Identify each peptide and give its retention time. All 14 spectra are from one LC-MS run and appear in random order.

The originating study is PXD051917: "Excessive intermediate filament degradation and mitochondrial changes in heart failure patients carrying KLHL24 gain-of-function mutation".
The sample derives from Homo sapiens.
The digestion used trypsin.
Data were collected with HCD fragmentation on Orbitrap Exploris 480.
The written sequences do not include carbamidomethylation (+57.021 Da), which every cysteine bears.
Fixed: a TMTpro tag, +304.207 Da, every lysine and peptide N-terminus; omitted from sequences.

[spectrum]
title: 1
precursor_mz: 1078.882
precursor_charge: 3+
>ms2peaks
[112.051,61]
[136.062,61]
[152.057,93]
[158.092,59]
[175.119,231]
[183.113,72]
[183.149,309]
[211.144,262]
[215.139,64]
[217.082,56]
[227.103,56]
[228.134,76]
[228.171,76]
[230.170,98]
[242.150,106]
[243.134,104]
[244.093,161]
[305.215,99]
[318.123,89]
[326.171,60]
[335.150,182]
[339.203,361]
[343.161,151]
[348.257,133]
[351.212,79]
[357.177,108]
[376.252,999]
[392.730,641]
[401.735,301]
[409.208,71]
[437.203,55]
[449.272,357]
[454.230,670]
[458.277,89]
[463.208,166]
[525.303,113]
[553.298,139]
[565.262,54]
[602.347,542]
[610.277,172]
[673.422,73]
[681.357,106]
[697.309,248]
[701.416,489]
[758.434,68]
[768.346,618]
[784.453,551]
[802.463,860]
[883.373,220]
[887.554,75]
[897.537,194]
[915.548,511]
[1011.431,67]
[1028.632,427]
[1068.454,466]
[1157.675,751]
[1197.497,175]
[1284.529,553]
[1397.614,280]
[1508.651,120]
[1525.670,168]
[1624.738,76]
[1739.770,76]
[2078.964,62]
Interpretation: APEVTILEPLQDVQLSEGQDASFQCR
Reliability: 99%
Labelled peaks: 175.119 (y1 +R), 335.150 (y2 +C), 463.208 (y3 +Q), 610.277 (y4 +F), 697.309 (y5 +S), 768.346 (y6 +A), 883.373 (y7 +D), 1011.431 (y8 +Q), 1068.454 (y9 +G), 1197.497 (y10 +E), 1284.529 (y11 +S), 1397.614 (y12 +L), 1525.670 (y13 +Q), 1624.738 (y14 +V), 1739.770 (y15 +D), 376.252 (b1 +A), 602.347 (b3 +PE), 701.416 (b4 +V), 802.463 (b5 +T), 915.548 (b6 +I), 1028.632 (b7 +L), 1157.675 (b8 +E), 158.092 (y1-NH3), 318.123 (y2-NH3), 1508.651 (y13-NH3), 784.453 (b5-H2O), 897.537 (b6-H2O), 348.257 (a1), 673.422 (a4), 887.554 (a6), 183.149 (int PL-CO), 211.144 (int PL), 215.139 (int TI), 217.082 (int SE), 227.103 (int PE), 228.134 (int VQ), 242.150 (int LQ), 243.134 (int LE), 244.093 (int QD), 326.171 (int PEV), 339.203 (int PLQ), 343.161 (int QDV), 357.177 (int LQD), 454.230 (int PLQD), 553.298 (int PLQDV), 681.357 (int PLQDVQ), 305.215 (whole tag)
tR = 124.6 min

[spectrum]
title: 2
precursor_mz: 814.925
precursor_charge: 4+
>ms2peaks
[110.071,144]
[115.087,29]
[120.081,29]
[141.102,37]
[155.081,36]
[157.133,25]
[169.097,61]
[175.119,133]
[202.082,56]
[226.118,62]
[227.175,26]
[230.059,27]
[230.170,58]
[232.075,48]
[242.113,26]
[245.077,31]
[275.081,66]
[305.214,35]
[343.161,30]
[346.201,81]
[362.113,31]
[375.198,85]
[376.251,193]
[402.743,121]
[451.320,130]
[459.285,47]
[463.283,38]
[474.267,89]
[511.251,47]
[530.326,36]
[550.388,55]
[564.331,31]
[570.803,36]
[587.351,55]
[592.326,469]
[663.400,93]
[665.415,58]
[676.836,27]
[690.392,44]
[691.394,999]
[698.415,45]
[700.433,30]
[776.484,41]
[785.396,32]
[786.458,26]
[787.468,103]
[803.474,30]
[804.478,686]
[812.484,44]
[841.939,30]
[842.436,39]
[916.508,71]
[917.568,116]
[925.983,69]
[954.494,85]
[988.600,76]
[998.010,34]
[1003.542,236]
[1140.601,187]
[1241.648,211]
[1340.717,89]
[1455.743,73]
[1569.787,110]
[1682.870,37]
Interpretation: GTEVILACNSGPALNDVTHSESLIVAER
Reliability: 99%
Labelled peaks: 175.119 (y1 +R), 375.198 (y3 +AE), 474.267 (y4 +V), 587.351 (y5 +I), 700.433 (y6 +L), 787.468 (y7 +S), 916.508 (y8 +E), 1003.542 (y9 +S), 1140.601 (y10 +H), 570.803 (y10++), 1241.648 (y11 +T), 1340.717 (y12 +V), 1455.743 (y13 +D), 1569.787 (y14 +N), 785.396 (y14++), 1682.870 (y15 +L), 841.939 (y15++), 925.983 (y17++ +PA), 954.494 (y18++ +G), 998.010 (y19++ +S), 463.283 (b2 +GT), 592.326 (b3 +E), 691.394 (b4 +V), 804.478 (b5 +I), 917.568 (b6 +L), 988.600 (b7 +A), 564.331 (a3), 663.400 (a4), 776.484 (a5), 141.102 (int PA-CO), 155.081 (int GP), 169.097 (int PA), 202.082 (int NS), 226.118 (int GPA), 227.175 (int IL), 232.075 (int AC), 242.113 (int SGP), 275.081 (int CN), 343.161 (int LND), 362.113 (int CNS), 511.251 (int PALND), 110.071 (imm(H)), 305.214 (whole tag), 842.436 (y15++ 13C)
tR = 108.1 min

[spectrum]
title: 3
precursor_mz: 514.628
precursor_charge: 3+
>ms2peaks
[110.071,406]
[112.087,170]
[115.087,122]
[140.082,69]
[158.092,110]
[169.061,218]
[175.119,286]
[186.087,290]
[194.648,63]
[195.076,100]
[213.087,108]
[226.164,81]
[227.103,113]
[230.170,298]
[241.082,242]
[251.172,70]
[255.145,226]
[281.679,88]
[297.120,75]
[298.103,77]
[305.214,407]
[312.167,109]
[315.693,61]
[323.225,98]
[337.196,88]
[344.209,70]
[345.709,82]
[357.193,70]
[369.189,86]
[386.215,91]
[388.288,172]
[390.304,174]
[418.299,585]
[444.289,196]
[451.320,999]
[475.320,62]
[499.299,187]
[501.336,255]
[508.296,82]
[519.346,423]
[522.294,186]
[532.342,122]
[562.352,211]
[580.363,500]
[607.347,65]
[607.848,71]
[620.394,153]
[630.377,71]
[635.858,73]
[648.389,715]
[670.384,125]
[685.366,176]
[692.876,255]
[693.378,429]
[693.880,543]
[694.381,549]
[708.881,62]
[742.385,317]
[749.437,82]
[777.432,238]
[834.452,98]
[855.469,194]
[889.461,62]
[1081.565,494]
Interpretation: RPEIGGELGGPR
Reliability: 99%
Labelled peaks: 175.119 (y1 +R), 386.215 (y4 +GGP), 499.299 (y5 +L), 685.366 (y7 +GE), 742.385 (y8 +G), 855.469 (y9 +I), 1081.565 (y11 +PE), 344.209 (b3++ +RPE), 522.294 (b7++), 607.347 (b9++ +LG), 635.858 (b10++ +G), 158.092 (y1-NH3), 255.145 (y2-NH3), 312.167 (y3-NH3), 369.189 (y4-NH3), 670.384 (b3-NH3), 112.087 (imm(R-NH3)), 305.214 (whole tag), 607.848 (b9++ 13C)
tR = 66.3 min

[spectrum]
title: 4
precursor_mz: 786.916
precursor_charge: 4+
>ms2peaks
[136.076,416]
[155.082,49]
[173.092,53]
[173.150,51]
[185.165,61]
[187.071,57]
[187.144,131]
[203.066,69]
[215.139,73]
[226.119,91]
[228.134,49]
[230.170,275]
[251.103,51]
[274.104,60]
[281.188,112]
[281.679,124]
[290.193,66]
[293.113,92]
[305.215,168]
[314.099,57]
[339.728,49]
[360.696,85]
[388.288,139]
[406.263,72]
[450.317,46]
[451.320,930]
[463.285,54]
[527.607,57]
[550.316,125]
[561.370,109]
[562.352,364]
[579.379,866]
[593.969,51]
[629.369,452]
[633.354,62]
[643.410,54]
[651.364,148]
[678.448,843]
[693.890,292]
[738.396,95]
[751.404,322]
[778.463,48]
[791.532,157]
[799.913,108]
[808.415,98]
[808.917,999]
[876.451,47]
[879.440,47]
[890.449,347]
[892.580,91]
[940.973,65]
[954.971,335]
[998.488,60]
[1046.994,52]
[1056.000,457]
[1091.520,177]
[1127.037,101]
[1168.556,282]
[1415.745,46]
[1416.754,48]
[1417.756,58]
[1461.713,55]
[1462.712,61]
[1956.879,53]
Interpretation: TGSTSSKEDDYESDAATIVQK
Reliability: 99%
Labelled peaks: 451.320 (y1 +K), 579.379 (y2 +Q), 290.193 (y2++), 678.448 (y3 +V), 339.728 (y3++), 791.532 (y4 +I), 892.580 (y5 +T), 406.263 (b1 +T), 463.285 (b2 +G), 550.316 (b3 +S), 651.364 (b4 +T), 738.396 (b5 +S), 629.369 (b7++ +SK), 693.890 (b8++ +E), 751.404 (b9++ +D), 808.917 (b10++ +D), 890.449 (b11++ +Y), 954.971 (b12++ +E), 998.488 (b13++ +S), 1056.000 (b14++ +D), 1091.520 (b15++ +A), 1127.037 (b16++ +A), 561.370 (y2-H2O), 562.352 (y2-NH3), 281.679 (y2-NH3++), 633.354 (b4-H2O), 799.913 (b10-H2O++), 1046.994 (b14-H2O++), 1168.556 (b17-H2O++), 155.082 (int AT-H2O), 173.092 (int AT), 187.071 (int DA), 187.144 (int TI-CO), 203.066 (int SD), 215.139 (int TI), 228.134 (int VQ), 274.104 (int SDA), 293.113 (int YE), 136.076 (imm(Y)), 305.215 (whole tag)
tR = 86.0 min

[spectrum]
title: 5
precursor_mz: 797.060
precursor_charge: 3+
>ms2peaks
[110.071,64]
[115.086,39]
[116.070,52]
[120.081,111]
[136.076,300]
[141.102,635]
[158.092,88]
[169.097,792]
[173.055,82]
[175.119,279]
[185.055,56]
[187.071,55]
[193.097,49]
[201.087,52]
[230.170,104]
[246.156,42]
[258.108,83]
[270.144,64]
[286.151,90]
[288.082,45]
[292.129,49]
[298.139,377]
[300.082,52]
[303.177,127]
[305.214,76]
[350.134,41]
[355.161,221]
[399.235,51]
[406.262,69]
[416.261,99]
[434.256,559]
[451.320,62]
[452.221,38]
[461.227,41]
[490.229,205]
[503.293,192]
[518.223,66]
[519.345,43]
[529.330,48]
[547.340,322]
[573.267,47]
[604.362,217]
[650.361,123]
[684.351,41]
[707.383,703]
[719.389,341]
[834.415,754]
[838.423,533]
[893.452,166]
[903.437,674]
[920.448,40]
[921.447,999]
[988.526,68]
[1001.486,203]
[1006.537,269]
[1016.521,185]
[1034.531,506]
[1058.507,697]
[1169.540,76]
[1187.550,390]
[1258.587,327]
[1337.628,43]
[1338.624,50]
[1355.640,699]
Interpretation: ELGDDSLPAEGYMGFSLGAR
Reliability: 99%
Labelled peaks: 175.119 (y1 +R), 246.156 (y2 +A), 303.177 (y3 +G), 416.261 (y4 +L), 503.293 (y5 +S), 650.361 (y6 +F), 707.383 (y7 +G), 838.423 (y8 +M), 1001.486 (y9 +Y), 1058.507 (y10 +G), 1187.550 (y11 +E), 1258.587 (y12 +A), 1355.640 (y13 +P), 434.256 (b1 +E), 547.340 (b2 +L), 604.362 (b3 +G), 719.389 (b4 +D), 834.415 (b5 +D), 921.447 (b6 +S), 1034.531 (b7 +L), 158.092 (y1-NH3), 286.151 (y3-NH3), 399.235 (y4-NH3), 1169.540 (y11-H2O), 1337.628 (y13-H2O), 1338.624 (y13-NH3), 529.330 (b2-H2O), 903.437 (b6-H2O), 1016.521 (b7-H2O), 406.262 (a1), 519.345 (a2), 893.452 (a6), 1006.537 (a7), 141.102 (int PA-CO), 169.097 (int PA), 173.055 (int GD), 187.071 (int EG), 201.087 (int AE), 258.108 (int AEG), 288.082 (int GDD), 292.129 (int GFS), 298.139 (int PAE), 350.134 (int EGY), 355.161 (int PAEG), 518.223 (int PAEGY), 120.081 (imm(F)), 136.076 (imm(Y)), 305.214 (whole tag)
tR = 115.8 min

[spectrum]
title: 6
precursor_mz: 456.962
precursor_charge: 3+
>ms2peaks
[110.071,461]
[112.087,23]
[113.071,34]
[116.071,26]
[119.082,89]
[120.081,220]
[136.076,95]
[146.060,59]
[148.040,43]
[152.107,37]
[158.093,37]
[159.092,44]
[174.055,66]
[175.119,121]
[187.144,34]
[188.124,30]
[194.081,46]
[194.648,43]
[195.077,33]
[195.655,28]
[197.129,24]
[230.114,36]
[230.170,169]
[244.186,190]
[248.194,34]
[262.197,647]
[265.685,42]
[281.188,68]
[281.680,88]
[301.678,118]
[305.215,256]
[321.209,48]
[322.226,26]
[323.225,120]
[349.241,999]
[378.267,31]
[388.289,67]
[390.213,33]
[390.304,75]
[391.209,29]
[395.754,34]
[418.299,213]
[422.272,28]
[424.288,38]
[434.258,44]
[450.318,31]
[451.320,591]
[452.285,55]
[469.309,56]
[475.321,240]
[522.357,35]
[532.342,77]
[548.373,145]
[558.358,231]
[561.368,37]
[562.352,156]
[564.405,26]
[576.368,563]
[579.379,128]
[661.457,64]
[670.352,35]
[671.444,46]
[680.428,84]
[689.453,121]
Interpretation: LGTLTQK
Reliability: 99%
Labelled peaks: 451.320 (y1 +K), 579.379 (y2 +Q), 680.428 (y3 +T), 418.299 (b1 +L), 475.321 (b2 +G), 576.368 (b3 +T), 689.453 (b4 +L), 561.368 (y2-H2O), 562.352 (y2-NH3), 281.680 (y2-NH3++), 558.358 (b3-H2O), 671.444 (b4-H2O), 390.304 (a1), 548.373 (a3), 661.457 (a4), 305.215 (whole tag)
tR = 86.0 min

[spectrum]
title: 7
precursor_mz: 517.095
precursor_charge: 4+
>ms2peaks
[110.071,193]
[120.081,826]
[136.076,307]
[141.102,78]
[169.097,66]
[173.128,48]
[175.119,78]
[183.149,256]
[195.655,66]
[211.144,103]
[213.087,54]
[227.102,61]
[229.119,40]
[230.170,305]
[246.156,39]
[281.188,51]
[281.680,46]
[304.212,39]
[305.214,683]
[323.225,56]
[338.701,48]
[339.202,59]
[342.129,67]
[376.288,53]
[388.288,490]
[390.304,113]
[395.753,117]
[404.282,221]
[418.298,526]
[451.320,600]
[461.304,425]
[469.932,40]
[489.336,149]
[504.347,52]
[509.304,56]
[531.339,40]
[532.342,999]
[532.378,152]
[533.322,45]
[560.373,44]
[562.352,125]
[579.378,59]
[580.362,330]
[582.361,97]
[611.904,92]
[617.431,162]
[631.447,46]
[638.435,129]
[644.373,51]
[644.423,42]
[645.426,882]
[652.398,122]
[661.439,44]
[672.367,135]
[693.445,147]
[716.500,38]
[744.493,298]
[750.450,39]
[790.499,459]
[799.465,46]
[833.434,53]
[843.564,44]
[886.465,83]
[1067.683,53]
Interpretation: LNLVVKPLEK
Reliability: 99%
Labelled peaks: 451.320 (y1 +K), 580.362 (y2 +E), 693.445 (y3 +L), 790.499 (y4 +P), 395.753 (y4++), 611.904 (y5++ +K), 661.439 (y6++ +V), 418.298 (b1 +L), 532.342 (b2 +N), 645.426 (b3 +L), 744.493 (b4 +V), 843.564 (b5 +V), 638.435 (b6++ +K), 562.352 (y2-H2O), 281.680 (y2-H2O++), 390.304 (a1), 504.347 (a2), 617.431 (a3), 716.500 (a4), 183.149 (int PL-CO), 211.144 (int PL), 532.378 (int VK), 631.447 (int VVK), 305.214 (whole tag)
tR = 108.3 min

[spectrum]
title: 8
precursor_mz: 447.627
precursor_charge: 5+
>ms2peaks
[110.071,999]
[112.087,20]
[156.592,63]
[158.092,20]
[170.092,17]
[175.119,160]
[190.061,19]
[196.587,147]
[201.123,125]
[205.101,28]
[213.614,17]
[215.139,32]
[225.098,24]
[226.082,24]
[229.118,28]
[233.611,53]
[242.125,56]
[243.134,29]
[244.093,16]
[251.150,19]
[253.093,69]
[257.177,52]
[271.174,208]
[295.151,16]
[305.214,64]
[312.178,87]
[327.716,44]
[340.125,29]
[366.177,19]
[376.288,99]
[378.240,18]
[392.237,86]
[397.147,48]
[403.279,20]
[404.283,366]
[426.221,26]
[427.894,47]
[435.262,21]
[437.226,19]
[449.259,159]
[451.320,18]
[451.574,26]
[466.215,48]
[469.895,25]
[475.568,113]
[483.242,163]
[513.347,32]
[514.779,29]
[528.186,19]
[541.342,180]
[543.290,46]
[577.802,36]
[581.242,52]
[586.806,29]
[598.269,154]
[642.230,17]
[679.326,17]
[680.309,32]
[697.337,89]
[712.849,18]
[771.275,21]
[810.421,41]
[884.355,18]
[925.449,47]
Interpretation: VHLENMGSHDIVDGNHR
Reliability: 99%
Labelled peaks: 175.119 (y1 +R), 312.178 (y2 +H), 156.592 (y2++), 426.221 (y3 +N), 213.614 (y3++), 483.242 (y4 +G), 242.125 (y4++), 598.269 (y5 +D), 697.337 (y6 +V), 810.421 (y7 +I), 925.449 (y8 +D), 404.283 (b1 +V), 541.342 (b2 +H), 271.174 (b2++), 327.716 (b3++ +L), 392.237 (b4++ +E), 449.259 (b5++ +N), 514.779 (b6++ +M), 543.290 (b7++ +G), 586.806 (b8++ +S), 437.226 (b9+++ +H), 712.849 (b10++ +D), 475.568 (b10+++), 158.092 (y1-NH3), 295.151 (y2-NH3), 205.101 (y3-NH3++), 466.215 (y4-NH3), 233.611 (y4-NH3++), 581.242 (y5-NH3), 679.326 (y6-H2O), 680.309 (y6-NH3), 577.802 (b8-H2O++), 376.288 (a1), 513.347 (a2), 201.123 (int DI-CO), 215.139 (int LE-CO), 225.098 (int SH), 226.082 (int EN-H2O), 229.118 (int DI), 243.134 (int LE), 244.093 (int EN), 251.150 (int HL), 253.093 (int HD), 340.125 (int SHD), 366.177 (int HDI), 397.147 (int GSHD), 110.071 (imm(H)), 112.087 (imm(R-NH3)), 305.214 (whole tag)
tR = 67.6 min

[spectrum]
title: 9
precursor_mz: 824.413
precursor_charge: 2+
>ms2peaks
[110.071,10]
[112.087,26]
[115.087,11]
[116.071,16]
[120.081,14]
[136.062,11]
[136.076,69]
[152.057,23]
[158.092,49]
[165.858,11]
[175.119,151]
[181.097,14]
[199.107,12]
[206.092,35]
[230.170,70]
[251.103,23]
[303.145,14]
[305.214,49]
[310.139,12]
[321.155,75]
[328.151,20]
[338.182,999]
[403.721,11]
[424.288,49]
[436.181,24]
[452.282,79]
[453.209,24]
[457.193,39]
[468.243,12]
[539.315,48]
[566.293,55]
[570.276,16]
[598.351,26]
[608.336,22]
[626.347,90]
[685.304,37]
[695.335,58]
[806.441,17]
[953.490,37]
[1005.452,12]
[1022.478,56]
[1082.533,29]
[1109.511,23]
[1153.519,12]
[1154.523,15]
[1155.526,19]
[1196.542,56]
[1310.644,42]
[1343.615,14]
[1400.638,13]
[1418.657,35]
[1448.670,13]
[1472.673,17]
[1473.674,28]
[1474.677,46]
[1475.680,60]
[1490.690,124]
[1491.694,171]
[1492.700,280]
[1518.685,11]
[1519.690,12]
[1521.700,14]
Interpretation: FSSPTEELDYR
Reliability: 99%
Labelled peaks: 175.119 (y1 +R), 338.182 (y2 +Y), 453.209 (y3 +D), 566.293 (y4 +L), 695.335 (y5 +E), 1022.478 (y8 +PTE), 1109.511 (y9 +S), 1196.542 (y10 +S), 452.282 (b1 +F), 539.315 (b2 +S), 626.347 (b3 +S), 953.490 (b6 +PTE), 1082.533 (b7 +E), 1310.644 (b9 +LD), 158.092 (y1-NH3), 321.155 (y2-NH3), 436.181 (y3-NH3), 1005.452 (y8-NH3), 608.336 (b3-H2O), 806.441 (b5-H2O), 424.288 (a1), 598.351 (a3), 181.097 (int PT-H2O), 199.107 (int PT), 310.139 (int PTE-H2O), 328.151 (int PTE), 457.193 (int PTEE), 570.276 (int PTEEL), 685.304 (int PTEELD), 112.087 (imm(R-NH3)), 120.081 (imm(F)), 136.076 (imm(Y)), 305.214 (whole tag)
tR = 87.2 min

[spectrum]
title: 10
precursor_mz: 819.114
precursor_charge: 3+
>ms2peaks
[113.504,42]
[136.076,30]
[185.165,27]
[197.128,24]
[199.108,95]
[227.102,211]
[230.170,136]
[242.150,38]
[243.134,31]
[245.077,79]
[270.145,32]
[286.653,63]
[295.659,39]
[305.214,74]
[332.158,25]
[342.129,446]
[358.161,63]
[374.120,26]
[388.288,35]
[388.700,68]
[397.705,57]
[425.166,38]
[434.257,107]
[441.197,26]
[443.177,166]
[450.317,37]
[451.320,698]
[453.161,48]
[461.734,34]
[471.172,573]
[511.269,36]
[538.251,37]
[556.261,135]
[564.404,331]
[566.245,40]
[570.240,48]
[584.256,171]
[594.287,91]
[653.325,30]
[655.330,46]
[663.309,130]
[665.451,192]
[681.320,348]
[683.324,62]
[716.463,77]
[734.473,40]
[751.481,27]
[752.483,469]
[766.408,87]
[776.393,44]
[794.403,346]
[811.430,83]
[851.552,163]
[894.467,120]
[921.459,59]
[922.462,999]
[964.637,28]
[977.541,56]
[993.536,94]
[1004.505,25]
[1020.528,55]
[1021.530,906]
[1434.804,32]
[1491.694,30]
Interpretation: ECSLQVPEDELVSTLK
Reliability: 99%
Labelled peaks: 451.320 (y1 +K), 564.404 (y2 +L), 665.451 (y3 +T), 752.483 (y4 +S), 851.552 (y5 +V), 964.637 (y6 +L), 1434.804 (y10), 434.257 (b1 +E), 594.287 (b2 +C), 681.320 (b3 +S), 794.403 (b4 +L), 922.462 (b5 +Q), 1021.530 (b6 +V), 1491.694 (b10), 734.473 (y4-H2O), 663.309 (b3-H2O), 776.393 (b4-H2O), 1004.505 (b6-NH3), 653.325 (a3), 766.408 (a4), 894.467 (a5), 993.536 (a6), 197.128 (int VP), 199.108 (int PE-CO), 227.102 (int PE), 242.150 (int LQ), 243.134 (int EL), 245.077 (int ED), 342.129 (int PED), 358.161 (int DEL), 374.120 (int EDE), 441.197 (int VPED), 471.172 (int PEDE), 584.256 (int PEDEL), 683.324 (int PEDELV), 305.214 (whole tag)
tR = 113.5 min

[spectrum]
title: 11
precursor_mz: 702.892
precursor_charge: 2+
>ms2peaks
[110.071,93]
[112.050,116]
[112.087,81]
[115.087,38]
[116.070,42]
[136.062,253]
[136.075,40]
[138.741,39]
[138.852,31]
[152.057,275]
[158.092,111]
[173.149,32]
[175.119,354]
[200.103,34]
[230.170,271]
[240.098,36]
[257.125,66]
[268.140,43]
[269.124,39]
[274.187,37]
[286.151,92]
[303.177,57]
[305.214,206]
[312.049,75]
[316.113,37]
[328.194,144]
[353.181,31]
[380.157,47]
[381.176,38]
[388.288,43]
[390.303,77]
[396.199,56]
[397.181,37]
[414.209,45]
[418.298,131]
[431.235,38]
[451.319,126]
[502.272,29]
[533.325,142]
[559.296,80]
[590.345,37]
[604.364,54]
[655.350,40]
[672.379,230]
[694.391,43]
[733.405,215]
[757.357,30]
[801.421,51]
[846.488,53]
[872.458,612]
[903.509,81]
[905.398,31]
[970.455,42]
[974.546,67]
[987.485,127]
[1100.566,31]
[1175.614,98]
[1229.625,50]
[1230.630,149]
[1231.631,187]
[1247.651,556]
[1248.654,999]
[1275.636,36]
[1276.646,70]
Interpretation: LDAELGAQQR
Reliability: 99%
Labelled peaks: 175.119 (y1 +R), 303.177 (y2 +Q), 431.235 (y3 +Q), 502.272 (y4 +A), 559.296 (y5 +G), 672.379 (y6 +L), 801.421 (y7 +E), 872.458 (y8 +A), 987.485 (y9 +D), 418.298 (b1 +L), 533.325 (b2 +D), 604.364 (b3 +A), 733.405 (b4 +E), 846.488 (b5 +L), 903.509 (b6 +G), 974.546 (b7 +A), 158.092 (y1-NH3), 286.151 (y2-NH3), 414.209 (y3-NH3), 655.350 (y6-NH3), 970.455 (y9-NH3), 390.303 (a1), 257.125 (int GAQ), 316.113 (int DAE), 112.087 (imm(R-NH3)), 305.214 (whole tag)
tR = 74.4 min

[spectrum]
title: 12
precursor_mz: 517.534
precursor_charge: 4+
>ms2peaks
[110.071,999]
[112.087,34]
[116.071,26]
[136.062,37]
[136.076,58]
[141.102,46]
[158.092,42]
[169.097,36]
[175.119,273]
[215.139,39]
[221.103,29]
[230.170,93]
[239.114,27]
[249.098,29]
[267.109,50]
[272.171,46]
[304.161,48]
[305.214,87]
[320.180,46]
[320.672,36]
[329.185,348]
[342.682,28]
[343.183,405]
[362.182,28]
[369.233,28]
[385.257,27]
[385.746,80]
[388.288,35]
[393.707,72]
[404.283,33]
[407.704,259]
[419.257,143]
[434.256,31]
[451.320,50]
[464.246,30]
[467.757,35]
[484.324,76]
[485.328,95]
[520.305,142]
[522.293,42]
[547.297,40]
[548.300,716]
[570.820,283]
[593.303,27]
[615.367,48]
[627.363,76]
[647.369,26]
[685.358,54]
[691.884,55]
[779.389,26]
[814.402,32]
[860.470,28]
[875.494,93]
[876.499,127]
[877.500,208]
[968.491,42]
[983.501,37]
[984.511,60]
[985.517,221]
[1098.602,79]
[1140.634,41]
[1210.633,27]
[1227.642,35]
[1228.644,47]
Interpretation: NEHELPASDKYR
Reliability: 99%
Labelled peaks: 175.119 (y1 +R), 385.746 (y3++ +KY), 522.293 (y6++ +ASD), 1140.634 (y7 +P), 570.820 (y7++), 627.363 (y8++ +L), 691.884 (y9++ +E), 419.257 (b1 +N), 548.300 (b2 +E), 685.358 (b3 +H), 343.183 (b3++), 814.402 (b4 +E), 407.704 (b4++), 464.246 (b5++ +L), 158.092 (y1-NH3), 434.256 (y4-H2O++), 520.305 (a2), 141.102 (int PA-CO), 169.097 (int PA), 239.114 (int EH-CO), 249.098 (int EH-H2O), 267.109 (int EH), 110.071 (imm(H)), 112.087 (imm(R-NH3)), 136.076 (imm(Y)), 305.214 (whole tag)
tR = 59.9 min

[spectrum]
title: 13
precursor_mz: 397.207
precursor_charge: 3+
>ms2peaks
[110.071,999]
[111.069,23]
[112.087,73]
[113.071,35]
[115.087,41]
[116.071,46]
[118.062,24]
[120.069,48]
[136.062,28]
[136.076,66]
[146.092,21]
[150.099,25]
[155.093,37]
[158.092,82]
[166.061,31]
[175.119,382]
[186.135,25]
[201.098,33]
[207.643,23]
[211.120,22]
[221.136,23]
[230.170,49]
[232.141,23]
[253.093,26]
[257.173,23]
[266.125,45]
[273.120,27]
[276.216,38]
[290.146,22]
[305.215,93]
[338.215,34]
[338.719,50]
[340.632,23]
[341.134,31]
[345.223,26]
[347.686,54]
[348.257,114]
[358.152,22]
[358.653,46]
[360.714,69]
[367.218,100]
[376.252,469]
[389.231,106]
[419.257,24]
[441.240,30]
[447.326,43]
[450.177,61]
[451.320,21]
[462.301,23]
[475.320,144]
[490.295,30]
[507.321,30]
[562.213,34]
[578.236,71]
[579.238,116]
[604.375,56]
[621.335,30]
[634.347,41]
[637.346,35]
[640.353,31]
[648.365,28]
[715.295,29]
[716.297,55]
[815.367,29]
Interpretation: AVHQCDR
Reliability: 99%
Labelled peaks: 175.119 (y1 +R), 290.146 (y2 +D), 450.177 (y3 +C), 578.236 (y4 +Q), 715.295 (y5 +H), 358.152 (y5++), 376.252 (b1 +A), 475.320 (b2 +V), 158.092 (y1-NH3), 273.120 (y2-NH3), 348.257 (a1), 447.326 (a2), 266.125 (int HQ), 110.071 (imm(H)), 112.087 (imm(R-NH3)), 305.215 (whole tag)
tR = 30.2 min

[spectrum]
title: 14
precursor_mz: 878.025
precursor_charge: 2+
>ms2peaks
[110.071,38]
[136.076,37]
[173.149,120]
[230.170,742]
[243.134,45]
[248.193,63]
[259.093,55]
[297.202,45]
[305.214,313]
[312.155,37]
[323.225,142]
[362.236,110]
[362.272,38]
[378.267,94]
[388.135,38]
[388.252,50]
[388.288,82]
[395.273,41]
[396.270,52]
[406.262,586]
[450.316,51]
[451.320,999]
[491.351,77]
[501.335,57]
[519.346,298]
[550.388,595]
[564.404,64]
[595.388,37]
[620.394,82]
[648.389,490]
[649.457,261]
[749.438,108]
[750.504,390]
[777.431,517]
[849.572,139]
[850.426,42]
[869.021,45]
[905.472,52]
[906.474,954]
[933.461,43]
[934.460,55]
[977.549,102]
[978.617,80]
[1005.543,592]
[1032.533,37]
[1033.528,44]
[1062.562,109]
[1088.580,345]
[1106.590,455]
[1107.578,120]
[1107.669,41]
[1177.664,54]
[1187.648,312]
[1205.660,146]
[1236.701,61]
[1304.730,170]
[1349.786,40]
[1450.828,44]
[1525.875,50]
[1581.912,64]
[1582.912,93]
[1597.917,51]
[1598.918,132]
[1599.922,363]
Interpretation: TLEEEVTVVK
Reliability: 99%
Labelled peaks: 451.320 (y1 +K), 550.388 (y2 +V), 649.457 (y3 +V), 750.504 (y4 +T), 849.572 (y5 +V), 978.617 (y6 +E), 1236.701 (y8 +EE), 1349.786 (y9 +L), 406.262 (b1 +T), 519.346 (b2 +L), 648.389 (b3 +E), 777.431 (b4 +E), 906.474 (b5 +E), 1005.543 (b6 +V), 1106.590 (b7 +T), 1205.660 (b8 +V), 1304.730 (b9 +V), 501.335 (b2-H2O), 1088.580 (b7-H2O), 1187.648 (b8-H2O), 378.267 (a1), 491.351 (a2), 620.394 (a3), 749.438 (a4), 977.549 (a6), 1177.664 (a8), 869.021 (precursor-H2O++), 243.134 (int LE), 259.093 (int EE), 388.135 (int EEE), 305.214 (whole tag)
tR = 94.5 min